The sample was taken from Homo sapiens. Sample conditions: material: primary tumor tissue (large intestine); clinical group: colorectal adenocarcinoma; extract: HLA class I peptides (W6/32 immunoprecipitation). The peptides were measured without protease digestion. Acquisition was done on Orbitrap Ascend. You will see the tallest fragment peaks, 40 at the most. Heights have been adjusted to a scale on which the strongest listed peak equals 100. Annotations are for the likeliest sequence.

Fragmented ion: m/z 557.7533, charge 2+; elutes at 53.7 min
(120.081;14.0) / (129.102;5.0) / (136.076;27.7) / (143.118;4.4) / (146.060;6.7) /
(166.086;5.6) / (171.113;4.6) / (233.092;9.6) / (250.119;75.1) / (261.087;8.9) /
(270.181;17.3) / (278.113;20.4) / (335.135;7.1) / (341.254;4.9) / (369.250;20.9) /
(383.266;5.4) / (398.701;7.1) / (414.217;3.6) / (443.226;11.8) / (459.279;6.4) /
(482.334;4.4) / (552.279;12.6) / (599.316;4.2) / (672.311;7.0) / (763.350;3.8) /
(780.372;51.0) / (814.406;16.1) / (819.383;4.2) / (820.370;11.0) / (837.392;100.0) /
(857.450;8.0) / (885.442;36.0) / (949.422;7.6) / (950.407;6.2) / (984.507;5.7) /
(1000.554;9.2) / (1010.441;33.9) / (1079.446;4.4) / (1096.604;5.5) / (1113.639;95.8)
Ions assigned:
837.392	y8
250.119	a2
780.372	y7
136.076	imm. Y
278.113	b2
120.081	imm. F
552.279	y5
820.370	y8-NH3
261.087	b2-NH3
949.422	b9
335.135	b3
166.086	y1
819.383	y8-H2O
763.350	y7-NH3
414.217	internal-GPMK
Putative peptide: NYGPMKSGNF
Confidence in the match: 90%
Mods: none
Precursor mass error: +0.6 ppm
Backbone bonds with an ion: 4 of 9
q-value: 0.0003